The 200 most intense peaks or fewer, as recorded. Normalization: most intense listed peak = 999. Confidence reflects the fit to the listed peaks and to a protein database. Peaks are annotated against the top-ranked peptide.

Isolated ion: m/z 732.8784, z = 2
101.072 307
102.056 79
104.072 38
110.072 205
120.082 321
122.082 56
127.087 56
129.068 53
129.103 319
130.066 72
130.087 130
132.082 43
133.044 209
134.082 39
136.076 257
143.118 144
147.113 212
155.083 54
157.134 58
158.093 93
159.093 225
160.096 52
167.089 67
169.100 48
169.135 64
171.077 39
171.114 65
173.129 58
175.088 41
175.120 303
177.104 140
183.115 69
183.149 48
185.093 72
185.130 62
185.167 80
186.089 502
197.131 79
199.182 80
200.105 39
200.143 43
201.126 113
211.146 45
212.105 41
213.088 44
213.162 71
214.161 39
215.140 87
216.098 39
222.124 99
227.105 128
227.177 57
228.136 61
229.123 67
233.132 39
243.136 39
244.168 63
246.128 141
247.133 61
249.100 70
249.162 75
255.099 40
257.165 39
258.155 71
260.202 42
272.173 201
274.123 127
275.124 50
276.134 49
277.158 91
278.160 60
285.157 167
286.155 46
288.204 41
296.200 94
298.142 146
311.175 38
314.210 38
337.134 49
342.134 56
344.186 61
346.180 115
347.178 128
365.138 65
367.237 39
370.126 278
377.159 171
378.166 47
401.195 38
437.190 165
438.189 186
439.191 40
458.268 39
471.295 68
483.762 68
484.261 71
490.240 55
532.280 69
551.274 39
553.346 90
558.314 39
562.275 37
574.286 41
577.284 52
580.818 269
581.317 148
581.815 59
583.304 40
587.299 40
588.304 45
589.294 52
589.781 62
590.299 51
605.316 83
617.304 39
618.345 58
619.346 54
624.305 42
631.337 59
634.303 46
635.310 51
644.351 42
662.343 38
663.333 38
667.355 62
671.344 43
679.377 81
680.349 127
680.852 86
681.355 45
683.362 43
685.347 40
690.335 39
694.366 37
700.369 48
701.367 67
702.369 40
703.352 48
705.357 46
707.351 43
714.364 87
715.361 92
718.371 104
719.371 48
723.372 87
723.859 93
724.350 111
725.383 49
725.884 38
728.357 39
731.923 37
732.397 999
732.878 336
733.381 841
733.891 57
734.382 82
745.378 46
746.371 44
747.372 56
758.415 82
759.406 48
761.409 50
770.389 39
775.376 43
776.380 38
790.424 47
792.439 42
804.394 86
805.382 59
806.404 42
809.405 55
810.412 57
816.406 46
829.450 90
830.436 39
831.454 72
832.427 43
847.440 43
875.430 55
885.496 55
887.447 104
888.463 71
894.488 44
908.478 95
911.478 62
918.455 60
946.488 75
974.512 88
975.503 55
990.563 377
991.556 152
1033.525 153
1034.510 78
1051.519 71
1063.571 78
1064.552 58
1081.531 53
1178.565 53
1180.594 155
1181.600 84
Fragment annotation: 147.113 (y1), 260.202 (y2), 631.337 (y5), 718.371 (y6), 831.454 (y7), 946.488 (y8), 1033.525 (y9), 1180.594 (y10), 129.068 (b1), 186.089 (b2), 285.157 (b3), 747.372 (b7), 129.103 (y1-H2O), 130.087 (y1-NH3), 700.369 (y6-H2O), 816.406 (b8-H2O), 101.072 (a1), 158.093 (a2), 257.165 (a3), 719.371 (a7), 723.859 (p-H2O^2), 724.350 (p-NH3^2), 732.878 (p^2), 102.056 (imm(E)), 120.082 (imm(F)), 1181.600 (y10+i)
Interpretation: [Carbamidomethyl]-AGVFSDLSNQELK
Estimated probability: 65%
Neutral mass: 1463.742 Da

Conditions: The material is from Homo sapiens. Sample conditions: material: kidney biopsy, formalin-fixed paraffin-embedded; clinical group: focal segmental glomerulosclerosis (children). Proteins were cut into peptides with trypsin. These are HCD spectra acquired on Q Exactive HF.